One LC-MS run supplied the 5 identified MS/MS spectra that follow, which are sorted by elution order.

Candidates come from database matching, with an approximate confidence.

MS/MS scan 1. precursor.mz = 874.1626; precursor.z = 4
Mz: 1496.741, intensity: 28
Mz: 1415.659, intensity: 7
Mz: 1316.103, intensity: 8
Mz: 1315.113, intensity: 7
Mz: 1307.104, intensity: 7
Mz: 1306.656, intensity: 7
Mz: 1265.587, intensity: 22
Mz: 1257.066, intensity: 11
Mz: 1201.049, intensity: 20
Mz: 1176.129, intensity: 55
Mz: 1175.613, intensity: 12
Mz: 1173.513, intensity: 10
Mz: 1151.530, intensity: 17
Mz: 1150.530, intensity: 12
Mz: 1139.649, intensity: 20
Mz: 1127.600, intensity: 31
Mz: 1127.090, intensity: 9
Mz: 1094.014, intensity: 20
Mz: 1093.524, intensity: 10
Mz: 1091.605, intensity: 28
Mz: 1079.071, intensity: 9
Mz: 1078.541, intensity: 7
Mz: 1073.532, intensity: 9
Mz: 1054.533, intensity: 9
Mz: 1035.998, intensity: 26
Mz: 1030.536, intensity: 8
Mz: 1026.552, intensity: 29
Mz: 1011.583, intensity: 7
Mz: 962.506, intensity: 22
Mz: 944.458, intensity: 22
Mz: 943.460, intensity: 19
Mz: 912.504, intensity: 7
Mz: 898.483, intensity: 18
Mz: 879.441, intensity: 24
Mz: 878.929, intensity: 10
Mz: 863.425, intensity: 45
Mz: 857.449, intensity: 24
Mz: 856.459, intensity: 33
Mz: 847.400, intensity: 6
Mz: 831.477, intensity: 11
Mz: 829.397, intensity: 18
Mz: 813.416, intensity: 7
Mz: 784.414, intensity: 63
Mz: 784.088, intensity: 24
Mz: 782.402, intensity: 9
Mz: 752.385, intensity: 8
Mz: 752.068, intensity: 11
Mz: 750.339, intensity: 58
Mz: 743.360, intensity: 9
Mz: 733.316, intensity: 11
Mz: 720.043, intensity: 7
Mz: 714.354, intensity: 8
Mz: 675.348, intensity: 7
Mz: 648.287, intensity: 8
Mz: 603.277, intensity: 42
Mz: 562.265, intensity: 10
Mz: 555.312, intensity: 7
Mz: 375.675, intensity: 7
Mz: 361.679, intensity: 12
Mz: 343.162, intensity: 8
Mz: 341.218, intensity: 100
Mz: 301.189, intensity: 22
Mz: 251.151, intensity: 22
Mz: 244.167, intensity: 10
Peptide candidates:
#1 STKGDNFLVETNDGQEVEINKNDTEQMNPPK with an M+2 precursor 99%
What each peak is:
mz,ion
341.218,y3+
750.339,b7+
863.425,b8+
603.277,b6+
1035.998,y18++
962.506,b9+
944.458,y8+
1265.587,y22++
1201.049,y21++
943.460,y16++
829.397,y14++
1151.530,b21-NH3++
1150.530,y20++
1257.066,y22-NH3++
733.316,b7-NH3+
1173.513,y10+
878.929,y15++
244.167,y2+
1093.524,y19++
1073.532,b10-H2O+
714.354,y6+
1316.103,b24-H2O++
375.675,b7++
1315.113,y23++
1415.659,y12+

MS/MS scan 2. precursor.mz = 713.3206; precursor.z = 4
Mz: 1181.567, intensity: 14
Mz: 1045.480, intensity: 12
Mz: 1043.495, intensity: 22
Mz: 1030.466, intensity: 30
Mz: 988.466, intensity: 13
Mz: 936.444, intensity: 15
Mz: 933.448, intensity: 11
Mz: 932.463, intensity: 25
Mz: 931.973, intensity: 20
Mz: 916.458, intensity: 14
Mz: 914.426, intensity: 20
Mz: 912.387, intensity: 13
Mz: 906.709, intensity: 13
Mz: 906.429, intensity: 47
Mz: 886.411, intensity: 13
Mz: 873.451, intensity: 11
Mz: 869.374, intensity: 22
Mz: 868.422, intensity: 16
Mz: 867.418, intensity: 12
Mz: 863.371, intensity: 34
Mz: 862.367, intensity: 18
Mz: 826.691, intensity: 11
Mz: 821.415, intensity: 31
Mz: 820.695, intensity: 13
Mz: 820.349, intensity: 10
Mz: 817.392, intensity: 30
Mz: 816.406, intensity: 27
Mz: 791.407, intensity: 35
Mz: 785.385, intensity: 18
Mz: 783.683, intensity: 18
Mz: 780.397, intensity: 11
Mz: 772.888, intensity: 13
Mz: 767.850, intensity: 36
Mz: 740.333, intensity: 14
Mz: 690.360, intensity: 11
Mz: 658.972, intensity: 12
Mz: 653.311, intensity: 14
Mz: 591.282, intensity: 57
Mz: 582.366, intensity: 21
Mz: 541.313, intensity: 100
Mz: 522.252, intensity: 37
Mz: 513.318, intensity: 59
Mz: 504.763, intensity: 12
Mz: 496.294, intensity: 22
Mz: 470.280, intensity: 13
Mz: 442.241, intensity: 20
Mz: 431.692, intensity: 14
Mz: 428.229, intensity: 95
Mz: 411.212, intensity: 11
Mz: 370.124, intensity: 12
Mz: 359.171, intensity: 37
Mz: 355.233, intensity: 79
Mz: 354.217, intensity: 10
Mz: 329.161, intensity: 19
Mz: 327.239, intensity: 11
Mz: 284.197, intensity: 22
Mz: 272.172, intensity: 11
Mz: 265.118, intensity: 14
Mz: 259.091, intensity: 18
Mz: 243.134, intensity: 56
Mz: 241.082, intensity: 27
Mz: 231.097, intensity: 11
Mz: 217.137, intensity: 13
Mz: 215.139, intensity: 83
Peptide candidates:
#1 LEEEEEDFGHVGGDVYHDTSTMVRP with an M+2 precursor 99%
What each peak is:
mz,ion
215.139,a2+
243.134,b2+
906.429,y8+
522.252,y9++
767.850,y14++
791.407,y7+
817.392,y15++
1043.495,y9+
869.374,y23+++
914.426,y17++
740.333,y20+++
653.311,y11++
912.387,y24+++
1045.480,y19++
658.972,y18+++
690.360,y6+
272.172,y2+
354.217,y3-NH3+

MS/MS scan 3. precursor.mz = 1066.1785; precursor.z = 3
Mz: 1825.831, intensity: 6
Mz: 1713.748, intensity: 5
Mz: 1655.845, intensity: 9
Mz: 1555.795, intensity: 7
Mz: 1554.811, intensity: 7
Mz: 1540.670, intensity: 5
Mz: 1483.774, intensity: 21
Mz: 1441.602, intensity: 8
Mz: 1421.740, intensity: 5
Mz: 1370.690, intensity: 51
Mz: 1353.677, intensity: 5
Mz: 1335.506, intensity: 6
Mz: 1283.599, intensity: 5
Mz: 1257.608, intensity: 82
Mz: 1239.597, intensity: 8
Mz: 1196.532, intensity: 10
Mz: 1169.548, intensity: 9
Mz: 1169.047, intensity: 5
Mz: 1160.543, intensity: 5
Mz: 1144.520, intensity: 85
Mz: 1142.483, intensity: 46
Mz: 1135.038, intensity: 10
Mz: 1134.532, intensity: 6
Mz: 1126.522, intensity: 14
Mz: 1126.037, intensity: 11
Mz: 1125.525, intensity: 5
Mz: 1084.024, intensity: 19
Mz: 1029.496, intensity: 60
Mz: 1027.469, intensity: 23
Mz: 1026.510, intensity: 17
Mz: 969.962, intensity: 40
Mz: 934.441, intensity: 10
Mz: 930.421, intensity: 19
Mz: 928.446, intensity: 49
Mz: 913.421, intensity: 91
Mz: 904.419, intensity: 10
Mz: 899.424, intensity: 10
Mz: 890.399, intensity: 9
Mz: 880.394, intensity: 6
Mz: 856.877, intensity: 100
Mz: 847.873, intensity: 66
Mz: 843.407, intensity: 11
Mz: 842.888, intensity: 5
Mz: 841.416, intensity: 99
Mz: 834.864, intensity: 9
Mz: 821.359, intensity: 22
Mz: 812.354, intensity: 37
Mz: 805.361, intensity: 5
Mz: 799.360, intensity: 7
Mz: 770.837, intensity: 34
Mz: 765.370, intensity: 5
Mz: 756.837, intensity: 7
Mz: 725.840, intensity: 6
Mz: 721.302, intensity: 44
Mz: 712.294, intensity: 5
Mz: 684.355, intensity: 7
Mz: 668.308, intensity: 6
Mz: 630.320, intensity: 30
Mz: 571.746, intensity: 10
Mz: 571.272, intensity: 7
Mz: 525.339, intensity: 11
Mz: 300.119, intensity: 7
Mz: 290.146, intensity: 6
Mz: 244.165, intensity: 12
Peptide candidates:
#1 FDDGDRIAHDPSDVTAIILDTSPNPGSVDR with an M+1 precursor 99%
What each peak is:
mz,ion
856.877,b16++
841.416,y8+
913.421,b17++
1144.520,y11+
1257.608,y12+
847.873,b16-H2O++
1029.496,y10+
1370.690,y13+
928.446,y9+
1142.483,b10+
721.302,b13++
969.962,b18++
812.354,b15-H2O++
770.837,b14++
630.320,y6+
821.359,b15++
1483.774,y14+
1084.024,b20++
1026.510,b19++
1126.037,b21-NH3++
571.746,b10++
1135.038,b21++ M+1
904.419,b17-H2O++
1655.845,y16+
1169.548,b22-NH3++
890.399,b8+
1239.597,y12-H2O+
1441.602,b13+
300.119,int. DPS
1554.811,y15+
571.272,int. PSDVTA
1134.532,b21++
290.146,y2+
1825.831,b17+
1169.047,b22-H2O++
1283.599,b24++
1540.670,b14+
712.294,b13-H2O++

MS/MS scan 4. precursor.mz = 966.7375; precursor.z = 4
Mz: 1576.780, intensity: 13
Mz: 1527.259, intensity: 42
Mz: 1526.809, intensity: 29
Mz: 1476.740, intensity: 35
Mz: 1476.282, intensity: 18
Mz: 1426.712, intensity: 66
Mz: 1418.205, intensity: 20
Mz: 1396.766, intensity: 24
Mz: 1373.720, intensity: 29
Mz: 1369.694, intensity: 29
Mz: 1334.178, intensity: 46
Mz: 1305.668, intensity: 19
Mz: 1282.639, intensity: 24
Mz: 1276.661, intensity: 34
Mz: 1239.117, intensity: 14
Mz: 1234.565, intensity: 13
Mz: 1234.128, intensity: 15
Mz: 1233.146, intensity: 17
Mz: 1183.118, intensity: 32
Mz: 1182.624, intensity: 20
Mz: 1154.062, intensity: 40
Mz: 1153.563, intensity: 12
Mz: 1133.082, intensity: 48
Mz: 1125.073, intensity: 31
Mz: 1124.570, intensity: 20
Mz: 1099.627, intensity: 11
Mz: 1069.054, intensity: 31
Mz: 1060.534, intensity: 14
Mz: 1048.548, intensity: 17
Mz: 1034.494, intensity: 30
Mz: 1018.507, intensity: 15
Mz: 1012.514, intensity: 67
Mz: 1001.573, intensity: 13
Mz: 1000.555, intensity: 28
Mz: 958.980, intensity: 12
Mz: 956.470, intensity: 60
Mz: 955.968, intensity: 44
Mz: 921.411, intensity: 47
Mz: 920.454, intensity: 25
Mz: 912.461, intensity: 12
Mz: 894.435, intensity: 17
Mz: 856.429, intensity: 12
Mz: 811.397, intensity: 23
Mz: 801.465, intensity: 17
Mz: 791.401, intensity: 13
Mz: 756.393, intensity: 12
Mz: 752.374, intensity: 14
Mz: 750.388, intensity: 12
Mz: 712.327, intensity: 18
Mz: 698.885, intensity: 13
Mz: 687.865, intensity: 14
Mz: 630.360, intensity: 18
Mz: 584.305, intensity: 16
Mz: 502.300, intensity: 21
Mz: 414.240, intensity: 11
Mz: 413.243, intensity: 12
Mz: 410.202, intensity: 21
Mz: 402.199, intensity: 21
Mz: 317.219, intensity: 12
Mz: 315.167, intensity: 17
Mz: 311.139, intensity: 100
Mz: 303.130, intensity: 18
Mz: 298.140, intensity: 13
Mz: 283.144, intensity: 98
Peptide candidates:
#1 YFVSSGAVTVNADSTVQILAEEAHPLDRFDVQAANK with an M+1 precursor 90%
#2 YFVSSGAVTVN(deam)ADSTVQILAEEAHPLDRFDVQAANK 10%
A deamidated peptide is hard to tell from a heavier isotope of the unmodified one.
What each peak is under the best match:
mz,ion
311.139,b2+
283.144,a2+
1012.514,y18++
1426.712,y26++
956.470,y17++ M+1
1133.082,y20++
1334.178,y24++
955.968,y17++
1276.661,y11+
1183.118,y21++ M+1
1069.054,y19++
1125.073,y20-NH3++ M+1
1369.694,y25++
1373.720,y12+
920.454,y16++
811.397,b8+
410.202,b3+
1418.205,y26-NH3++
1124.570,y20-NH3++
1182.624,y21++
630.360,y6+
303.130,int. SSGA
712.327,b7+
1233.146,y22++
315.167,y3-NH3+
1048.548,y9+
894.435,b9-H2O+
1060.534,y19-NH3++
791.401,y14++
912.461,b9+

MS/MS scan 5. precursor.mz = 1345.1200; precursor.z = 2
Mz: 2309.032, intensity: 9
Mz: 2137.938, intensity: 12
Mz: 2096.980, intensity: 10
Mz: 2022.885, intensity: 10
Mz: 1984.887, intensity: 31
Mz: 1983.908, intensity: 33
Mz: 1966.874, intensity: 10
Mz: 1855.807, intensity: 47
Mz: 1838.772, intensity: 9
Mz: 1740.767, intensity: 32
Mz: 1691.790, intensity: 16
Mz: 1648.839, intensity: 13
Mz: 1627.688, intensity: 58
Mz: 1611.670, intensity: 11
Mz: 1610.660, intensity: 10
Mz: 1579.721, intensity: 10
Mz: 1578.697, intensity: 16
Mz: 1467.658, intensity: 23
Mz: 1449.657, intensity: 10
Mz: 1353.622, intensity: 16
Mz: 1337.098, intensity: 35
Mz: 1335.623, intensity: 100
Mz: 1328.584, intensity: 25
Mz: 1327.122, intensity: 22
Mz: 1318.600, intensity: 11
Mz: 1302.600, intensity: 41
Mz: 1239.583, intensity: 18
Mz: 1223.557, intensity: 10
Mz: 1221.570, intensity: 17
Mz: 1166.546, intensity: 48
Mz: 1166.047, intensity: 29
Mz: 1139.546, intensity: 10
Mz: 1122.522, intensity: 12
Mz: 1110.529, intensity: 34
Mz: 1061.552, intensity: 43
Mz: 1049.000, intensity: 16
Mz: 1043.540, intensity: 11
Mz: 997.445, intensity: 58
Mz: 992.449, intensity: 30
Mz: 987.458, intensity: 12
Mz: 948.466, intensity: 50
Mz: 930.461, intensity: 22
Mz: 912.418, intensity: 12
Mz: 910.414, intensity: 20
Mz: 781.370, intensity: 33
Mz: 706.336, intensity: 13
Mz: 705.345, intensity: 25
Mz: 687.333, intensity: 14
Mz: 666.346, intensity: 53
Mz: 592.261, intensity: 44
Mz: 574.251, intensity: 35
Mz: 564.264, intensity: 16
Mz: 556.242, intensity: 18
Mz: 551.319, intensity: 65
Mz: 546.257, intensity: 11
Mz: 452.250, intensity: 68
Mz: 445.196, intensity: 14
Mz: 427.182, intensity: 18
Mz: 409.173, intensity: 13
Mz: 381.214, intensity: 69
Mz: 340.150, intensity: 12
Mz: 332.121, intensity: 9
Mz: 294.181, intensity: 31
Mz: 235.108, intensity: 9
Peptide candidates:
#1 ELDSFIKDIC(cam)NNELSEDDVASFK with an M+1 precursor 99%
What each peak is:
mz,ion
1335.623,b11+
381.214,y3+
452.250,y4+
551.319,y5+
997.445,y9+
1627.688,y14+
666.346,y6+
948.466,b8+
1166.546,y20++ M+1
1855.807,y16+
592.261,b5+
1061.552,b9+
574.251,b5-H2O+
1110.529,y10+
781.370,y7+
1983.908,y17+
1740.767,y15+
294.181,y2+
992.449,y17++
1166.047,y20++
705.345,b6+
1467.658,y13+
930.461,b8-H2O+
910.414,y8+
1239.583,y11+
427.182,b4-H2O+
1221.570,b10+
1578.697,b13+
1353.622,y12+
1049.000,y18++
1691.790,b14+
564.264,a5+
687.333,b6-H2O+
445.196,b4+
2137.938,b18+
1122.522,y19++
340.150,b3-H2O+
1318.600,b11-NH3+
1043.540,b9-H2O+
1611.670,y14-NH3+ M+1
1966.874,y17-NH3+
2022.885,b17+
2096.980,y18+
1449.657,b12+
1223.557,y21++
1610.660,y14-NH3+
235.108,int. SF
1838.772,y16-NH3+

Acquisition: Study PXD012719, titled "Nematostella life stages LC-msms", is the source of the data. Material from Nematostella vectensis was analysed. Proteolytic enzyme: trypsin. Instrument used: Q Exactive. Fragmentation used: HCD.